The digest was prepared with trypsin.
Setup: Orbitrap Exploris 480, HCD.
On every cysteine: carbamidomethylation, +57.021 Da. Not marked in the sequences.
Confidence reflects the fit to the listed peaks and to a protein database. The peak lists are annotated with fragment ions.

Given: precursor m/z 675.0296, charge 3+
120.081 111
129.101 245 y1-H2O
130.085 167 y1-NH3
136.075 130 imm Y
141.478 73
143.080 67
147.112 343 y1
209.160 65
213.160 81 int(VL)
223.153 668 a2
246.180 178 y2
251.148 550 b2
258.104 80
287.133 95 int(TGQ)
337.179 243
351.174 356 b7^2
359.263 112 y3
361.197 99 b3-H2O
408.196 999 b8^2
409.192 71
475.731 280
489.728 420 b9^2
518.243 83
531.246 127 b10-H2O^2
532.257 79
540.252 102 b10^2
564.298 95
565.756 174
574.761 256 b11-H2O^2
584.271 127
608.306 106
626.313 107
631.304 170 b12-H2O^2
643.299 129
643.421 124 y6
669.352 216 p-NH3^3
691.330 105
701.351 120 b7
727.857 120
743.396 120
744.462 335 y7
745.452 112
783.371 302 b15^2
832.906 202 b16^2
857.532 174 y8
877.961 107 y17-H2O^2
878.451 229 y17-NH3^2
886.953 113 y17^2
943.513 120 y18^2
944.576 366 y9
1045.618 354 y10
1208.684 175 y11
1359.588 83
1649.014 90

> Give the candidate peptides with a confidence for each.
HIQAGGHNYTSITGQVLVK
Confidence in the match: 0.99

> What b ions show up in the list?
b2, b7, b8, b9, b10, b15 and b16.